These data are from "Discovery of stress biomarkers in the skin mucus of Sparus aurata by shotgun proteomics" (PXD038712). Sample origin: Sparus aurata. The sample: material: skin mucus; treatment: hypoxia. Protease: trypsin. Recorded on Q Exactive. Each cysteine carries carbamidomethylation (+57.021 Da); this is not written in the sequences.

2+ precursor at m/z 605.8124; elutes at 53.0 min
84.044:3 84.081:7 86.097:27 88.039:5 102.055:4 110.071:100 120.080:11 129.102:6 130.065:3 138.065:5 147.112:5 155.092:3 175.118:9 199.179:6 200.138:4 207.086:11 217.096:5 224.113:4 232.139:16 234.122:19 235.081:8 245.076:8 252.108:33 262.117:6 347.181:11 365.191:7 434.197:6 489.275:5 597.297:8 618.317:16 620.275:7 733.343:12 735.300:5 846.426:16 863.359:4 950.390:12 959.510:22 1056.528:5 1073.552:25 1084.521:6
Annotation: 175.118 y1 +R, 489.275 y4 +NLS, 618.317 y5 +E, 733.343 y6 +D, 846.426 y7 +L, 959.510 y8 +L, 1073.552 y9 +N, 252.108 b2 +HN, 365.191 b3 +L, 1056.528 y9-NH3, 235.081 b2-NH3, 347.181 b3-H2O, 224.113 a2, 597.297 precursor-NH3++, 245.076 int DE, 84.044 imm. E-H2O, 86.097 imm. L/I, 88.039 imm. D, 102.055 imm. E, 110.071 imm. H
Proposed sequence: HNLLDENLSR
Confidence in the match: 99%
Monoisotopic mass: 1209.6102 Da
Precursor error: +0.0 ppm
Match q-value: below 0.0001
Source protein: Desmoplakin b (LOC115591463, A0A671W225)
Position in protein: 3099-3108
Organism: Sparus aurata
Neutral mass: 1209.610 Da